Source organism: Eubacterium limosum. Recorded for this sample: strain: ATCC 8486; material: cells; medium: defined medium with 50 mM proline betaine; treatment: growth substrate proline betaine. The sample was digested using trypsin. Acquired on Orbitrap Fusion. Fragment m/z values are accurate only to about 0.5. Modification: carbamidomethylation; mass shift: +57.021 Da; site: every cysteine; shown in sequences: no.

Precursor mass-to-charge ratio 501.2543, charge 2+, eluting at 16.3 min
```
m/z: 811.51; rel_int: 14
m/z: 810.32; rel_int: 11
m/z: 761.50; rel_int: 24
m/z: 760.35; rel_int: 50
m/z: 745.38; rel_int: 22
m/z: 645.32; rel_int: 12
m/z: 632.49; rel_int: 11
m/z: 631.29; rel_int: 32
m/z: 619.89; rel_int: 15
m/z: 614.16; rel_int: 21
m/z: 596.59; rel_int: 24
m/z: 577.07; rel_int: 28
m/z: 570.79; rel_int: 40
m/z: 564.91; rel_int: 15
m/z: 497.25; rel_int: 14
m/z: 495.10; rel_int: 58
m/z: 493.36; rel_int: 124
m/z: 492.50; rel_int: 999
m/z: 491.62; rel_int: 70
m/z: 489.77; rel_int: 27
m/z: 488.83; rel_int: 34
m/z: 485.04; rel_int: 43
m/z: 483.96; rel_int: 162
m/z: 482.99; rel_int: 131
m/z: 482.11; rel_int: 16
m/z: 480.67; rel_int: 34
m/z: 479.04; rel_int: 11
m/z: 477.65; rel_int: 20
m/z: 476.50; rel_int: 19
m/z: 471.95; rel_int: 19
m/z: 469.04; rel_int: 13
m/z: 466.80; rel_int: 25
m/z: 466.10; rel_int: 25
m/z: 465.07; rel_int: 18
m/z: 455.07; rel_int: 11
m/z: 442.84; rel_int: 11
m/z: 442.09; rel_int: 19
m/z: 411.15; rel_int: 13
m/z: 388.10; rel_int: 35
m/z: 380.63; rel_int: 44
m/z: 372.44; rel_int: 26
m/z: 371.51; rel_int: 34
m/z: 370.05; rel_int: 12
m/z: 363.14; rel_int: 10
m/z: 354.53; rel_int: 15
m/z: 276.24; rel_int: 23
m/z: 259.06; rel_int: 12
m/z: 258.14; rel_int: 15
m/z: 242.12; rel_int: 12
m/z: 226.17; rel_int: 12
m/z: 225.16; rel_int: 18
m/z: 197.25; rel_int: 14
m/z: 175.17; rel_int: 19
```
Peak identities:
388.10,y3 +NVR
631.29,y5 +EN
760.35,y6 +E
380.63,y6 2+
614.16,b5
482.99,b4-NH3
492.50,precursor-H2O 2+
632.49,y5 13C
761.50,y6 13C
Best match: QIEENNVR
Estimated probability: 0.95
Modified residues: none | Elemental formula: C40H68N14O16 | Calculated monoisotopic mass: 1000.4938 Da | Precursor mass error: +0.3 ppm | Intensity explained: 53% | Cleavages seen: 3 of 7 | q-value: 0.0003 | Protein match: DNA ligase (ligA, A0ABT5UTA0) | Organism: Eubacterium limosum | Observed mass: 1000.494 Da | Order not shown by the fragments: Q1-I2, E4-N5, N6-R8